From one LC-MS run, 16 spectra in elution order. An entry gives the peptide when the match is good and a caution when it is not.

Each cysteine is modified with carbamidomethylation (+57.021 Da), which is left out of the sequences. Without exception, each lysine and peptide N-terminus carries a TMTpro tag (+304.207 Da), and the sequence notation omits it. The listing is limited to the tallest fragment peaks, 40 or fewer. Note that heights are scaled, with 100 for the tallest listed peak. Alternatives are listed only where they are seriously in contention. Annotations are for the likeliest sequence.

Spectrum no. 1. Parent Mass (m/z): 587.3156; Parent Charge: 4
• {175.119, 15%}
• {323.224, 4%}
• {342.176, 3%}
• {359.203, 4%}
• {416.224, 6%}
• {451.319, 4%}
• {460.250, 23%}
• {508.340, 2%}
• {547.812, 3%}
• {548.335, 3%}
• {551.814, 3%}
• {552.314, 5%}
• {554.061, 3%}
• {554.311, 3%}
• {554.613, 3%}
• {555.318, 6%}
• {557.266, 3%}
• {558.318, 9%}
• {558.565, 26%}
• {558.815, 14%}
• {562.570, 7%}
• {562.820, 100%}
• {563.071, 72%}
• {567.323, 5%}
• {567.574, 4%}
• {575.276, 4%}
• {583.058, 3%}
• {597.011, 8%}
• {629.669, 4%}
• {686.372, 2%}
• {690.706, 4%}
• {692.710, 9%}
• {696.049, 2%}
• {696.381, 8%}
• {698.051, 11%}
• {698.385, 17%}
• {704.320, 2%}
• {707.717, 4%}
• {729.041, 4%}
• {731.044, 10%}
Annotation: 175.119 y(1) | 359.203 y(3) | 460.250 y(4) | 575.276 y(5) | 704.320 y(6) | 629.669 b(10)+++ | 342.176 y(3)-NH3 | 557.266 y(5)-H2O | 562.820 precursor-H3PO4++++ | 583.058 precursor-NH3++++ | 563.071 precursor-H3PO4++++ isotope
Sequences that fit:
1) LKERPSS(ph)REDTPSR (toss-up, 50%)
2) LKERPS(ph)SREDTPSR (toss-up, 40%)
The peaks do not settle the modification site.
Neutral mass: 2345.233 Da

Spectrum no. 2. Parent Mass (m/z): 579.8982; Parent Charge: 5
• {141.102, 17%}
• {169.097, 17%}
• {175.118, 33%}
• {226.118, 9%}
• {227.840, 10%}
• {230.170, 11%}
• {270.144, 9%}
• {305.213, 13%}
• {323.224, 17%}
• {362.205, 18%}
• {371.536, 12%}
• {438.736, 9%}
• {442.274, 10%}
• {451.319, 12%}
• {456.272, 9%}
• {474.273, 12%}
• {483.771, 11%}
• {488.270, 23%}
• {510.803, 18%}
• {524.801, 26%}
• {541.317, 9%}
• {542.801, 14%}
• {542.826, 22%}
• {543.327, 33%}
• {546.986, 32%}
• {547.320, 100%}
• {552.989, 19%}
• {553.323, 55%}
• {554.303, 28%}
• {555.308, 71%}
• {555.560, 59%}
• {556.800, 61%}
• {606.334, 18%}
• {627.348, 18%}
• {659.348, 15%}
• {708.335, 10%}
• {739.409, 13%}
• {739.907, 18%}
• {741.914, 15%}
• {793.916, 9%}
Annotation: 175.118 y(1) | 483.771 y(5)++ | 708.335 y(9)++ | 438.736 b(6)++ | 488.270 b(7)++ | 556.800 b(8)++ | 371.536 b(8)+++ | 606.334 b(9)++ | 659.348 y(9)-H3PO4++ | 793.916 y(12)-H3PO4++ | 270.144 internal PAT | 305.213 tag ion
Sequences that fit:
1) RGPGM(ox)GVHVPATPQGS(ph)PM(ox)KDR (very likely, 90%)
Calculated monoisotopic mass: 2894.4542 Da | Neutral mass: 2894.455 Da

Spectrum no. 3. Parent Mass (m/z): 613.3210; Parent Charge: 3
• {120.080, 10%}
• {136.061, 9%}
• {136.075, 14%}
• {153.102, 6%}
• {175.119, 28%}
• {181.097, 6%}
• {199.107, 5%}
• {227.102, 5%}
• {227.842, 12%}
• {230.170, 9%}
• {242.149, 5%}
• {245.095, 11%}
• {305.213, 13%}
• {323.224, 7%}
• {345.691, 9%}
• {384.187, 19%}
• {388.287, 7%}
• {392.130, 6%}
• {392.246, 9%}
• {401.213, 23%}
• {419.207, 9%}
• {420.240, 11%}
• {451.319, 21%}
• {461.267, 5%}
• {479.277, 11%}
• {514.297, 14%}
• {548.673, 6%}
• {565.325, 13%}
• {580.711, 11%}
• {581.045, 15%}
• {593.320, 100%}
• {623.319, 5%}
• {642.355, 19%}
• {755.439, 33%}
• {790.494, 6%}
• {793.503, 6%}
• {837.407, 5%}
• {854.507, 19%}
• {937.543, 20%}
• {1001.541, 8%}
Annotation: 175.119 y(1) | 401.213 y(3) | 514.297 y(4) | 642.355 y(5) | 755.439 y(6) | 854.507 y(7) | 1001.541 y(8) | 623.319 y(10)++ | 392.246 b(1) | 479.277 b(2) | 593.320 b(3) | 837.407 b(5) | 384.187 y(3)-NH3 | 937.543 y(8)-CH4SO | 461.267 b(2)-H2O | 565.325 a(3) | 199.107 internal PE-CO | 227.102 internal PE | 242.149 internal LQ | 245.095 internal PM(ox) | 392.130 internal PM(ox)M(ox) | 305.213 tag ion
Sequences that fit:
1) SSNPM(ox)M(ox)VLQLPER (near certain, 99%)
Calculated monoisotopic mass: 1836.9398 Da | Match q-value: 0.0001 | Neutral mass: 1836.941 Da

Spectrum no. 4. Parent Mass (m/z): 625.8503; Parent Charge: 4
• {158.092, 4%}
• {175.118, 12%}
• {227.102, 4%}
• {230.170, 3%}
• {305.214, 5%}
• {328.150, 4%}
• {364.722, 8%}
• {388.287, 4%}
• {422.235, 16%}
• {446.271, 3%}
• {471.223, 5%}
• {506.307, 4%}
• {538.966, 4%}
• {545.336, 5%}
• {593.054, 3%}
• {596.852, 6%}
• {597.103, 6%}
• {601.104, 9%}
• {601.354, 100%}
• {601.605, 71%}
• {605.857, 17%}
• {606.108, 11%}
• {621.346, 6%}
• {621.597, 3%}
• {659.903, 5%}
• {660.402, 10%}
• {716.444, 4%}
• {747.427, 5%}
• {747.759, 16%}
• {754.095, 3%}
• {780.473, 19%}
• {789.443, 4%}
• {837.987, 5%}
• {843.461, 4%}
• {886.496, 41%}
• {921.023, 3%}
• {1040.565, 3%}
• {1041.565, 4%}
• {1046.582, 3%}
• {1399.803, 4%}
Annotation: 175.118 y(1) | 446.271 y(4) | 660.402 y(6) | 789.443 y(7) | 886.496 y(8) | 659.903 y(9)++ | 716.444 y(10)++ | 780.473 y(12)++ | 837.987 y(13)++ | 471.223 b(5)++ | 538.966 b(9)+++ | 158.092 y(1)-NH3 | 921.023 y(15)-H3PO4++ | 545.336 b(2)-NH3 | 364.722 b(4)-H3PO4++ | 843.461 b(5)-H3PO4 | 422.235 b(5)-H3PO4++ | 601.354 precursor-H3PO4++++ | 621.346 precursor-H2O++++ | 621.597 precursor-NH3++++ | 227.102 internal PE | 328.150 internal PET | 305.214 tag ion | 601.605 precursor-H3PO4++++ isotope
Sequences that fit:
1) RTPS(ph)DGALKPETLLASR (likely, 80%)
2) RT(ph)PSDGALKPETLLASR (long shot, 20%)
The peaks do not settle the modification site.
Neutral mass: 2499.372 Da

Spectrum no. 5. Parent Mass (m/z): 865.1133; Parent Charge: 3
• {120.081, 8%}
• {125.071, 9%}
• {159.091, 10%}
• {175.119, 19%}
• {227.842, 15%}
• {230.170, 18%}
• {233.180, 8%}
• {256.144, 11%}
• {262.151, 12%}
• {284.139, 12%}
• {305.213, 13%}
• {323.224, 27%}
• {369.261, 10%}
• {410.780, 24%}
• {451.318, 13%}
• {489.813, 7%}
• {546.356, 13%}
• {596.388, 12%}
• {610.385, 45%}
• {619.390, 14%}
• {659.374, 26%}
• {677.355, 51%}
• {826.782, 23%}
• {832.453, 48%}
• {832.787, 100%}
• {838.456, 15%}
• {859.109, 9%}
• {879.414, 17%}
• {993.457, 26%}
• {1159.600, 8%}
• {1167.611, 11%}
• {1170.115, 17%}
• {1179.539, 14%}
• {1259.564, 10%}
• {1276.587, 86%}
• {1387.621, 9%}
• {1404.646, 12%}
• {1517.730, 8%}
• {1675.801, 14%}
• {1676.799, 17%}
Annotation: 175.119 y(1) | 262.151 y(2) | 677.355 y(6) | 879.414 y(8) | 993.457 y(9) | 1179.539 y(10) | 1276.587 y(11) | 1404.646 y(12) | 1517.730 y(13) | 1675.801 y(15) | 369.261 b(1)++ | 659.374 b(6)++ | 1259.564 y(11)-NH3 | 1387.621 y(12)-NH3 | 410.780 b(2)-H3PO4++ | 489.813 b(4)-H3PO4++ | 546.356 b(5)-H3PO4++ | 610.385 b(6)-H3PO4++ | 832.453 precursor-H3PO4+++ | 859.109 precursor-H2O+++ | 256.144 internal PW-CO | 284.139 internal PW | 159.091 imm W | 305.213 tag ion | 832.787 precursor-H3PO4+++ isotope | 1676.799 y(15) isotope
Sequences that fit:
1) KT(ph)GTLQPWNSDSTLNSR (near certain, 98%)
Calculated monoisotopic mass: 2592.3194 Da | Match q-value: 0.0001 | Neutral mass: 2592.318 Da

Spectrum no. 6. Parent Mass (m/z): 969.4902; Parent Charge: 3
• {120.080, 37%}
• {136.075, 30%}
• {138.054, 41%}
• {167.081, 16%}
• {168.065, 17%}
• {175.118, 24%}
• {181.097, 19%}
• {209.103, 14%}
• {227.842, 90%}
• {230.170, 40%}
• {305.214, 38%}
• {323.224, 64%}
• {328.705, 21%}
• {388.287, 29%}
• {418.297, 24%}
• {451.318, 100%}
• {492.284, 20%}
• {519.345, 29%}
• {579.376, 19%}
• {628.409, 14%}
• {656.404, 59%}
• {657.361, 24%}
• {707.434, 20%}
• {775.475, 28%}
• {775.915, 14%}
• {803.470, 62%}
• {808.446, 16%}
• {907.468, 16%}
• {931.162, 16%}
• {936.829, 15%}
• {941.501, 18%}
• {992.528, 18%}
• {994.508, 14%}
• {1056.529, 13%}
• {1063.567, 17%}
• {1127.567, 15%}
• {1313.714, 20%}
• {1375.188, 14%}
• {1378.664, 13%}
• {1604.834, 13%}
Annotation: 451.318 y(1) | 579.376 y(2) | 707.434 y(3) | 941.501 y(5) | 1056.529 y(6) | 1127.567 y(7) | 418.297 b(1) | 519.345 b(2) | 656.404 b(3) | 328.705 b(3)++ | 803.470 b(4) | 992.528 y(6)-CH4SO | 1063.567 y(7)-CH4SO | 492.284 b(6)-H3PO4++ | 1313.714 b(10)-H3PO4 | 657.361 b(10)-H3PO4++ | 628.409 a(3) | 775.475 a(4) | 936.829 precursor-H3PO4+++ | 120.080 imm F | 305.214 tag ion
Sequences that fit:
1) LTHFPT(ph)VSGSPASLADSM(ox)QQK (likely, 70%)
2) LTHFPTVSGS(ph)PASLADSM(ox)QQK (long shot, 20%)
3) LTHFPTVS(ph)GSPASLADSM(ox)QQK (long shot, 5%)
The peaks do not settle the modification site.
Neutral mass: 2905.449 Da

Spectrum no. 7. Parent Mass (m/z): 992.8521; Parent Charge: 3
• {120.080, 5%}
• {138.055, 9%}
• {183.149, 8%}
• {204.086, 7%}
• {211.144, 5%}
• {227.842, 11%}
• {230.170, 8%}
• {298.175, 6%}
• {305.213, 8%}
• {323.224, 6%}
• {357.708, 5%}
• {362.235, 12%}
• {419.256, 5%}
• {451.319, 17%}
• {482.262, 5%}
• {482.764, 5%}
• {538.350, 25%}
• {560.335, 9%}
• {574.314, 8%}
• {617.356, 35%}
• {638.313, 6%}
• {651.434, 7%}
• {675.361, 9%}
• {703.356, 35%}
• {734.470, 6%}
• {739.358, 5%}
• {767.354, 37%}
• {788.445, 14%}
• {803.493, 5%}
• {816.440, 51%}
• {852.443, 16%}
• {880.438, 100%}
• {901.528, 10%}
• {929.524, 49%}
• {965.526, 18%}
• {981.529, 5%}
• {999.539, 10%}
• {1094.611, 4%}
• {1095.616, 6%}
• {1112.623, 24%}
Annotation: 451.319 y(1) | 538.350 y(2) | 651.434 y(3) | 362.235 b(1) | 560.335 b(3) | 617.356 b(4) | 999.539 b(8) | 1112.623 b(9) | 734.470 y(4)-H3PO4 | 981.529 b(8)-H2O | 1094.611 b(9)-H2O | 298.175 internal PLS | 305.213 tag ion | 1095.616 b(9)-H2O isotope
Sequences that fit:
1) GPTGPPSTLPLSTQTSSGSST(ph)LSK (toss-up, 50%)
2) GPTGPPSTLPLSTQTSSGSS(ph)TLSK (long shot, 10%)
3) GPTGPPSTLPLSTQTSSGS(ph)STLSK (long shot, 10%)
4) GPTGPPSTLPLSTQTS(ph)SGSSTLSK (long shot, 5%)
5) none of these (long shot, 25%)
The peaks do not settle the modification site.
Neutral mass: 2975.534 Da

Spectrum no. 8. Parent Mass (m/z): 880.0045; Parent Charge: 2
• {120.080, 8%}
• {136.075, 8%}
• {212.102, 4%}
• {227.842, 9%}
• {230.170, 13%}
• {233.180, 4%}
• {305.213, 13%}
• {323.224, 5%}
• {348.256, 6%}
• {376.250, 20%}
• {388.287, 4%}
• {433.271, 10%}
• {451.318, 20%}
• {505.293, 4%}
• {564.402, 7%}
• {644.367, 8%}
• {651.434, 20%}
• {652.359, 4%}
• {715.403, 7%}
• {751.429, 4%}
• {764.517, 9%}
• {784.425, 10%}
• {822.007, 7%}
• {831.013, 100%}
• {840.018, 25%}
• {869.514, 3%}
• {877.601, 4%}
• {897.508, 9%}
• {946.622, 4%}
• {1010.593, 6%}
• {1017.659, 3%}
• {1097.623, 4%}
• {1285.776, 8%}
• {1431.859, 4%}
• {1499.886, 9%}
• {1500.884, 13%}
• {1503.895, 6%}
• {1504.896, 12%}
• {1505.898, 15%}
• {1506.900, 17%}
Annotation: 451.318 y(1) | 564.402 y(2) | 651.434 y(3) | 764.517 y(4) | 877.601 y(5) | 376.250 b(1) | 433.271 b(2) | 644.367 b(4) | 715.403 b(5) | 946.622 y(6)-H3PO4 | 1017.659 y(7)-H3PO4 | 1285.776 y(10)-H3PO4 | 784.425 b(6)-H3PO4 | 897.508 b(7)-H3PO4 | 1010.593 b(8)-H3PO4 | 1097.623 b(9)-H3PO4 | 348.256 a(1) | 831.013 precursor-H3PO4++ | 212.102 internal PN | 305.213 tag ion
Sequences that fit:
1) AGPNAS(ph)IISLK (near certain, 99%)
Calculated monoisotopic mass: 1757.9938 Da | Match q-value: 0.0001 | Neutral mass: 1757.994 Da

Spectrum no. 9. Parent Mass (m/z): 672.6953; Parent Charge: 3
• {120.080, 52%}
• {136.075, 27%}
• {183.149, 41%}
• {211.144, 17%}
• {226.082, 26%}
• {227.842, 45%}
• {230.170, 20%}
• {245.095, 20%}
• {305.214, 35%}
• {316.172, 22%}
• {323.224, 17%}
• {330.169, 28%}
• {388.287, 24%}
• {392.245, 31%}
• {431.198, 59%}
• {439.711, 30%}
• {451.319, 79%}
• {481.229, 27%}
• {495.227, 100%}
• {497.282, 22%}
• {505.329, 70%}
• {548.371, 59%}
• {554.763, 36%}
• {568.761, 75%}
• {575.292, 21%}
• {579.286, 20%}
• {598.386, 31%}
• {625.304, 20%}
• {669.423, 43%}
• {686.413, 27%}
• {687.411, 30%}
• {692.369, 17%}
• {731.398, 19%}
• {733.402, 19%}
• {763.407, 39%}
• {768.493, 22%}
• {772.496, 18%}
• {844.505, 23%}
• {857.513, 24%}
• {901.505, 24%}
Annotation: 451.319 y(1) | 548.371 y(2) | 392.245 b(1) | 505.329 b(2) | 844.505 b(5) | 305.214 tag ion
Sequences that fit:
1) SIPLECPLSS(ph)PK (likely, 70%)
2) SIPLECPLS(ph)SPK (long shot, 15%)
The peaks do not settle the modification site.
Neutral mass: 2015.064 Da

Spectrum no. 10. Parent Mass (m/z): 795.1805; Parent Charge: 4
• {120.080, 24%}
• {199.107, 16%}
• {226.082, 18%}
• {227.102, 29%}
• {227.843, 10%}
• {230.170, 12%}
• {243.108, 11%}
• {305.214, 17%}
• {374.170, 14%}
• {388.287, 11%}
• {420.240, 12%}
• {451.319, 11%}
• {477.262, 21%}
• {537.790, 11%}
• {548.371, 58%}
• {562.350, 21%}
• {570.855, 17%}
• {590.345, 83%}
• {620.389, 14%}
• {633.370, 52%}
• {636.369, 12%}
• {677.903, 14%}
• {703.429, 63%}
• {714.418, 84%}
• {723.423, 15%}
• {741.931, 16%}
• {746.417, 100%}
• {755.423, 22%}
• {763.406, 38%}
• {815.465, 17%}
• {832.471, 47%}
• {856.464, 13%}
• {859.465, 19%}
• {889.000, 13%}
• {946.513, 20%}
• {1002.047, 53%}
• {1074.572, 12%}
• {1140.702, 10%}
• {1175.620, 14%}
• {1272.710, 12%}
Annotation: 451.319 y(1) | 548.371 y(2) | 1140.702 y(4) | 570.855 y(4)++ | 620.389 y(5)++ | 677.903 y(6)++ | 741.931 y(7)++ | 815.465 y(8)++ | 889.000 y(9)++ | 1002.047 y(11)++ | 420.240 b(1) | 477.262 b(2) | 590.345 b(3) | 703.429 b(4) | 832.471 b(5) | 946.513 b(6) | 1074.572 b(7) | 1175.620 b(8) | 562.350 a(3) | 199.107 internal TP | 227.102 internal PE | 243.108 internal NQ | 374.170 internal PEF | 120.080 imm F | 305.214 tag ion
Sequences that fit:
1) DGLLENQTPEFFQDVCKPK (near certain, 99%)
Calculated monoisotopic mass: 3176.6998 Da | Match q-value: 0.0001 | Neutral mass: 3176.693 Da

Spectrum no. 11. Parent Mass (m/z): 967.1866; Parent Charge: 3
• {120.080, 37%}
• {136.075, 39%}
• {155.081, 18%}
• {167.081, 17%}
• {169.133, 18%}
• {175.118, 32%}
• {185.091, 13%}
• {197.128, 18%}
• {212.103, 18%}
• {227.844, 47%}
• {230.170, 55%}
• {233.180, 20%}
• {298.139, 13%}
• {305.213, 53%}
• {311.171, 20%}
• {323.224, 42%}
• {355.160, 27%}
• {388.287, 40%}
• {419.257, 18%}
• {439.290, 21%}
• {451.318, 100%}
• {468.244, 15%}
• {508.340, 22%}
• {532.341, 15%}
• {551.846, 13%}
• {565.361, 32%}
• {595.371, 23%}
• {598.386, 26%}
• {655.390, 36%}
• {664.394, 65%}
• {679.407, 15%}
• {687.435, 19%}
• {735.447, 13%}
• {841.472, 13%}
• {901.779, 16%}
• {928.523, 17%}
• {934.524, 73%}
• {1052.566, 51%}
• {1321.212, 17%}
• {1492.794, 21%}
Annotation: 451.318 y(1) | 565.361 y(2) | 841.472 y(4) | 1052.566 y(6) | 1492.794 y(10) | 419.257 b(1) | 532.341 b(2) | 679.407 b(3) | 655.390 b(6)-H3PO4++ | 934.524 precursor-H3PO4+++ | 120.080 imm F | 305.213 tag ion
Sequences that fit:
1) NIFEKS(ph)PLTEPNFENK (near certain, 98%)
Calculated monoisotopic mass: 2898.5350 Da | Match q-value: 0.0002 | Neutral mass: 2898.538 Da

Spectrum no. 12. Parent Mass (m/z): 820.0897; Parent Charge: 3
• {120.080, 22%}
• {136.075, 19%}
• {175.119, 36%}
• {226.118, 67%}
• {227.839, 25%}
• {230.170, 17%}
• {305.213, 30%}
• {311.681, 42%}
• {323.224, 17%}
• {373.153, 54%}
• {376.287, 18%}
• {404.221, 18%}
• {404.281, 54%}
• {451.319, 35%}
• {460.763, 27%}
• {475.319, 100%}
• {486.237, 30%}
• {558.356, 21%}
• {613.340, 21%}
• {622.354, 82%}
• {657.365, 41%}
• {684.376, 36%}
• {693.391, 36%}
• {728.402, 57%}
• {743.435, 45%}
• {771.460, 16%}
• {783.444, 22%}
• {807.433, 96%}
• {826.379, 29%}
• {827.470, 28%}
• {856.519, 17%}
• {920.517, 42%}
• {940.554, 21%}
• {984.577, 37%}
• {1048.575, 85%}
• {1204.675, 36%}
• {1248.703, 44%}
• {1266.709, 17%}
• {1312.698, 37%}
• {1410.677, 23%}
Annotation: 175.119 y(1) | 826.379 y(8) | 1410.677 y(13) | 404.281 b(1) | 475.319 b(2) | 622.354 b(3) | 693.391 b(4) | 807.433 b(5) | 920.517 b(6) | 1048.575 b(7) | 657.365 y(7)-H3PO4 | 728.402 y(8)-H3PO4 | 827.470 y(9)-H3PO4 | 940.554 y(10)-H3PO4 | 1312.698 y(13)-H3PO4 | 558.356 b(3)-CH4SO | 743.435 b(5)-CH4SO | 856.519 b(6)-CH4SO | 984.577 b(7)-CH4SO | 376.287 a(1) | 226.118 internal QP | 373.153 internal PQM(ox) | 486.237 internal PQM(ox)L | 305.213 tag ion
Sequences that fit:
1) VAM(ox)ANIQPQM(ox)LVAGATS(ph)IAR (likely, 65%)
2) VAM(ox)ANIQPQM(ox)LVAGAT(ph)SIAR (long shot, 30%)
The peaks do not settle the modification site.
Neutral mass: 2457.247 Da

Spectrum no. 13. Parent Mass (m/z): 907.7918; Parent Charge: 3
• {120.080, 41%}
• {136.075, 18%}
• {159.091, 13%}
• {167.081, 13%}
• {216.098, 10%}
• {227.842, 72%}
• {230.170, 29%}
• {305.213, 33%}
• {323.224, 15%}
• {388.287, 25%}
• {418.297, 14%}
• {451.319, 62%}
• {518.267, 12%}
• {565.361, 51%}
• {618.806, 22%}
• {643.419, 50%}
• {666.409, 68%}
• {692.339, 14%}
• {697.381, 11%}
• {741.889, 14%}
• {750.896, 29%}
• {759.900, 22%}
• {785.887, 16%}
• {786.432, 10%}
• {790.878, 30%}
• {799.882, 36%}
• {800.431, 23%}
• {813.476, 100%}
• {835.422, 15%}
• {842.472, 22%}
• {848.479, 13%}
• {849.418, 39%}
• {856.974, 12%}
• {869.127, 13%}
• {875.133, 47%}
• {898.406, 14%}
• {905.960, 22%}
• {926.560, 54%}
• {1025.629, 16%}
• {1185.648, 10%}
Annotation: 451.319 y(1) | 565.361 y(2) | 666.409 y(3) | 813.476 y(4) | 926.560 y(5) | 1025.629 y(6) | 418.297 b(1) | 898.406 b(13)++ | 643.419 b(3)-H3PO4 | 518.267 b(6)-H3PO4++ | 618.806 b(9)-H3PO4++ | 692.339 b(10)-H3PO4++ | 799.882 b(12)-H3PO4++ | 849.418 b(13)-H3PO4++ | 905.960 b(14)-H3PO4++ | 875.133 precursor-H3PO4+++ | 216.098 internal SQ | 120.080 imm F | 305.213 tag ion
Sequences that fit:
1) LRS(ph)PS(ph)QGGSFSQVIFTNK (likely, 75%)
2) LRS(ph)PSQGGS(ph)FSQVIFTNK (long shot, 20%)
The peaks do not settle the modification site.
Neutral mass: 2720.354 Da

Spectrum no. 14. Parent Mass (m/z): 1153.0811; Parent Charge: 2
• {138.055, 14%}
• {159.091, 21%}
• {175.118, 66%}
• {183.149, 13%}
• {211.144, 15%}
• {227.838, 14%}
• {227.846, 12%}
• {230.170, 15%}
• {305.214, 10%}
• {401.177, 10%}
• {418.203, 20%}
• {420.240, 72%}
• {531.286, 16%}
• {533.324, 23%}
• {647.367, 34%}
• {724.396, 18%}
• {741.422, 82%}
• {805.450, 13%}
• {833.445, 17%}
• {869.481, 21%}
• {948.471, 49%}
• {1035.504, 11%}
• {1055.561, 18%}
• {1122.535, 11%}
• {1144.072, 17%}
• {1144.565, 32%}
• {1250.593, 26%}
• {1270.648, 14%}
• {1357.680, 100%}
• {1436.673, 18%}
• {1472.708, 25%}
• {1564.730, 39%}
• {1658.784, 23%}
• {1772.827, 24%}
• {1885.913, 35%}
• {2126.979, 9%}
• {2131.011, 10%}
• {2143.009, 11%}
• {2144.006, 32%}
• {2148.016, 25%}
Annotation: 175.118 y(1) | 418.203 y(3) | 531.286 y(4) | 741.422 y(6) | 869.481 y(7) | 1055.561 y(8) | 1270.648 y(10) | 1357.680 y(11) | 1472.708 y(12) | 1658.784 y(13) | 1772.827 y(14) | 1885.913 y(15) | 420.240 b(1) | 533.324 b(2) | 647.367 b(3) | 833.445 b(4) | 948.471 b(5) | 1035.504 b(6) | 1122.535 b(7) | 1250.593 b(8) | 1436.673 b(9) | 1564.730 b(10) | 401.177 y(3)-NH3 | 724.396 y(6)-NH3 | 805.450 a(4) | 1144.072 precursor-H2O++ | 1144.565 precursor-NH3++ | 183.149 internal PL-CO | 211.144 internal PL | 159.091 imm W | 305.214 tag ion
Sequences that fit:
1) DINWDSSQWQPLIQDR (near certain, 99%)
Calculated monoisotopic mass: 2304.1459 Da | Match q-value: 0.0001 | Neutral mass: 2304.148 Da

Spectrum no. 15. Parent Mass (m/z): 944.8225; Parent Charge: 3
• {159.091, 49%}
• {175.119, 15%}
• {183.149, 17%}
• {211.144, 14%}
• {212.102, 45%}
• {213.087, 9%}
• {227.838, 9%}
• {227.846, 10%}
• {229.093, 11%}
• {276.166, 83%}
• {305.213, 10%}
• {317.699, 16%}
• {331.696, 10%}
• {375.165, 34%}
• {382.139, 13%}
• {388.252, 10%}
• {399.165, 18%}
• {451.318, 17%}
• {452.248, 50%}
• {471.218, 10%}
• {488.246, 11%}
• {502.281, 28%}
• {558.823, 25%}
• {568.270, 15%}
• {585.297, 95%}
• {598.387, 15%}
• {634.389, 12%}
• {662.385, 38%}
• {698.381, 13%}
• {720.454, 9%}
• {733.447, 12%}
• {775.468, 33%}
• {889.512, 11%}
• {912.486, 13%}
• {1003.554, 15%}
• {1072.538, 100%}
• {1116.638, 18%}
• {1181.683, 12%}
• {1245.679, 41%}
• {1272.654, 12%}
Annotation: 175.119 y(1) | 276.166 y(2) | 488.246 y(4) | 585.297 y(5) | 698.381 y(6) | 1072.538 y(9) | 1272.654 y(11) | 452.248 b(1) | 662.385 b(3) | 775.468 b(4) | 889.512 b(5) | 1003.554 b(6) | 1116.638 b(7) | 1245.679 b(8) | 471.218 y(4)-NH3 | 568.270 y(5)-NH3 | 598.387 b(3)-CH4SO | 1181.683 b(8)-CH4SO | 634.389 a(3) | 183.149 internal PI-CO | 211.144 internal PI | 212.102 internal PN | 213.087 internal PD | 229.093 internal NN | 375.165 internal PNY | 159.091 imm W | 305.213 tag ion
Sequences that fit:
1) M(ox)PIINNLEWETVPNYLPPDTR (near certain, 99%)
Calculated monoisotopic mass: 2831.4489 Da | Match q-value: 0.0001 | Neutral mass: 2831.446 Da

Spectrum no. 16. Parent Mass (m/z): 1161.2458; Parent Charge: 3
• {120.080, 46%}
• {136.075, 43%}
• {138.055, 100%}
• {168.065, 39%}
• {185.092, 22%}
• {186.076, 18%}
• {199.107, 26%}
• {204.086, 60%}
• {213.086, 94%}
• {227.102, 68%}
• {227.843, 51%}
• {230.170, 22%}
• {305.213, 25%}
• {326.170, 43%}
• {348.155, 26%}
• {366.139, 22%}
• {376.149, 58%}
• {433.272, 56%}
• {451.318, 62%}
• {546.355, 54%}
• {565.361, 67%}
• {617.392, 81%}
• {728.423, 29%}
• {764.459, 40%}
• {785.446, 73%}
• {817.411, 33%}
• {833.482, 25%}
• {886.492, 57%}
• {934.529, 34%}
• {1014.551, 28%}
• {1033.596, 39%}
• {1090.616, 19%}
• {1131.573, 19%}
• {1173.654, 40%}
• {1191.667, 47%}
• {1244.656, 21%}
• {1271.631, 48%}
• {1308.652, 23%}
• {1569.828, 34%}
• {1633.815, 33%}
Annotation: 451.318 y(1) | 565.361 y(2) | 728.423 y(3) | 785.446 y(4) | 886.492 y(5) | 1014.551 y(6) | 1308.652 y(8) | 1633.815 y(11) | 817.411 y(11)++ | 433.272 b(1) | 546.355 b(2) | 617.392 b(3) | 764.459 b(4) | 1131.573 b(7) | 1244.656 y(8)-CH4SO | 833.482 b(5)-H3PO4 | 934.529 b(6)-H3PO4 | 1033.596 b(7)-H3PO4 | 1090.616 b(8)-H3PO4 | 1191.667 b(9)-H3PO4 | 1271.631 b(9)-H2O | 185.092 internal PD-CO | 199.107 internal TP | 213.086 internal PD | 227.102 internal PE | 326.170 internal PEV | 376.149 internal PDY | 120.080 imm F | 136.075 imm Y | 305.213 tag ion
Sequences that fit:
1) QLAFS(ph)TVGTPDYIAPEVFM(ox)QTGYNK (very likely, 90%)
2) QLAFST(ph)VGTPDYIAPEVFM(ox)QTGYNK (long shot, 5%)
The peaks do not settle the modification site.
Calculated monoisotopic mass: 3480.7174 Da | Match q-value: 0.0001 | Neutral mass: 3480.716 Da

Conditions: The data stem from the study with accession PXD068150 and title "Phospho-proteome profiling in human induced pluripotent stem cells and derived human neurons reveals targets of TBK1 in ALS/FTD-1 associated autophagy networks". The biological source of the sample is Homo sapiens. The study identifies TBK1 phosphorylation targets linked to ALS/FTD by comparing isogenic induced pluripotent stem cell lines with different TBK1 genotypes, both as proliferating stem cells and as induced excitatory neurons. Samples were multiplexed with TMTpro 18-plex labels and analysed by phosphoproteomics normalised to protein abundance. Conditions of this sample: method: TMTpro 18-plex, Orbitrap HCD MS2. Protease: trypsin. Peptide fragmentation: HCD.